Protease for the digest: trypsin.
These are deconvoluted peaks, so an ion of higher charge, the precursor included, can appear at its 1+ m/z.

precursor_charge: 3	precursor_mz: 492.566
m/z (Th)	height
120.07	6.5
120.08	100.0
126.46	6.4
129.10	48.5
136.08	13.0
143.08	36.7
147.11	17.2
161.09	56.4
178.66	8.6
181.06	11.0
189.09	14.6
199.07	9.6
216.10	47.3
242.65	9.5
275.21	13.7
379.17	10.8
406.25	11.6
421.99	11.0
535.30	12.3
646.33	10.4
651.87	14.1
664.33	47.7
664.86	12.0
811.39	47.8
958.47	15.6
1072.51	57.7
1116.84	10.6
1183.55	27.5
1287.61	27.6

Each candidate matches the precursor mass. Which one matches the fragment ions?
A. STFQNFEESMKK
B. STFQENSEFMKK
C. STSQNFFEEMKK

Which one? C, STSQNFFEEMKK. Ion matches (b and y): 5 for A, 5 for B and 10 for C.

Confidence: 0.99
Assignments: {"y1": 147.11, "y2": 275.21, "y3": 406.25, "y4": 535.30, "y5": 664.33, "y6": 811.39, "y7": 958.47, "y8": 1072.51, "y10": 1287.61, "b2": 189.09, "y1-H2O": 129.10, "y5-H2O": 646.33, "y9-NH3": 1183.55, "a2": 161.09, "int. SQ": 216.10, "immonium F": 120.08}